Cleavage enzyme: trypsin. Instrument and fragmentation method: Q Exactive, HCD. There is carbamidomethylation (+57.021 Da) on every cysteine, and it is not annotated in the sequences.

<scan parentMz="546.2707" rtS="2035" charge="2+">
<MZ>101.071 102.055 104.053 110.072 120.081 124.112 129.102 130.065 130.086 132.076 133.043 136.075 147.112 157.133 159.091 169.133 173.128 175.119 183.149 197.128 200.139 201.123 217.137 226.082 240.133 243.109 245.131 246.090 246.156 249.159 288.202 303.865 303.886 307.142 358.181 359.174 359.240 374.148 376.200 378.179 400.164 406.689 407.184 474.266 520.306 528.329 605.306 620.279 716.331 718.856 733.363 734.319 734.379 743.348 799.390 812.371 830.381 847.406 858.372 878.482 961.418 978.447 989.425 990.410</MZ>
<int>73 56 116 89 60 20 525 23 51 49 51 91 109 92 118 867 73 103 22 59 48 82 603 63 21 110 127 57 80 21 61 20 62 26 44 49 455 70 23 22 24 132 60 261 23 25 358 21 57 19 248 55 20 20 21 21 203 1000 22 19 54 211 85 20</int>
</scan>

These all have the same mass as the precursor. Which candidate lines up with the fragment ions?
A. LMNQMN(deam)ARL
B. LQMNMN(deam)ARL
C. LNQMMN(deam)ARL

The answer is A.

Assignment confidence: 99%
Interpreted peaks:
m/z 288.202: y2+
m/z 359.240: y3+
m/z 474.266: y4+
m/z 605.306: y5+
m/z 733.363: y6+
m/z 847.406: y7+
m/z 978.447: y8+
m/z 245.131: b2+
m/z 359.174: b3+
m/z 716.331: y6-NH3+
m/z 830.381: y7-NH3+
m/z 961.418: y8-NH3+
m/z 217.137: a2+
m/z 243.109: internal-NQ
m/z 246.090: internal-MN
m/z 374.148: internal-MNQ
m/z 101.071: imm Q
m/z 104.053: imm M